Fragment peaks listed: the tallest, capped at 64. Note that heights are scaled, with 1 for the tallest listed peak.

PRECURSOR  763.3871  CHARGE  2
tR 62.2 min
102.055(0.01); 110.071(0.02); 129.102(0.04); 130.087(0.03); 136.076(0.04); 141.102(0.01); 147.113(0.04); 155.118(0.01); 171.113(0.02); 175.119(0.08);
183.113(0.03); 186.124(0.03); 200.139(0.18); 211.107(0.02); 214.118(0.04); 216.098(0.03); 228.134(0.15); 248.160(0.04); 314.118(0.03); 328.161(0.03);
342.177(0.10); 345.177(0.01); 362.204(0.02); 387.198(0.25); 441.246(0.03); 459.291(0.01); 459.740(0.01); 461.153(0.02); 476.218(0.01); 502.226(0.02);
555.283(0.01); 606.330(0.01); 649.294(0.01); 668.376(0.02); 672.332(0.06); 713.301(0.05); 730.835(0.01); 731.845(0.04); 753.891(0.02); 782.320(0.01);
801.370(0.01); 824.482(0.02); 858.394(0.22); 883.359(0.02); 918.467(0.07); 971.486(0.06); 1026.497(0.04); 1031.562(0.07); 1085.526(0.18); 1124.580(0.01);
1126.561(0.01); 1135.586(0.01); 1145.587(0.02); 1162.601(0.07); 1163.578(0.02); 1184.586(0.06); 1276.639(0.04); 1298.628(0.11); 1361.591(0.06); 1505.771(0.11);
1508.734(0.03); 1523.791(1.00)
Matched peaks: 175.119 [y1], 387.198 [y3], 502.226 [y4], 672.332 [y6], 801.370 [y7], 858.394 [y8], 971.486 [y9], 1085.526 [y10], 1184.586 [y11], 1298.628 [y12], 228.134 [b2], 342.177 [b3], 441.246 [b4], 555.283 [b5], 668.376 [b6], 211.107 [b2-17], 200.139 [a2], 171.113 [int(LG)], 186.124 [int(NV-28)], 214.118 [int(NV)], 328.161 [int(NVN)], 102.055 [imm. E]
Peptide: NINVNLGEGIDPDR (secure, 99%)
PTMs: none
Theoretical neutral mass: 1524.7532 Da
Share of listed intensity explained: 44%
Bond coverage: 10 of 13
From protein: GH16267p (Dmel\CG17349, Q9VIX9)
Position in protein: 203-216

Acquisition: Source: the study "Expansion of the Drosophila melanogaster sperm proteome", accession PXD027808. Sample organism: Drosophila melanogaster. Experimental condition: strain: w1118; material: sperm from seminal vesicles; time: 7 days old; medium: cornmeal medium. The proteins underwent trypsin digestion. The measurements were made on Q Exactive.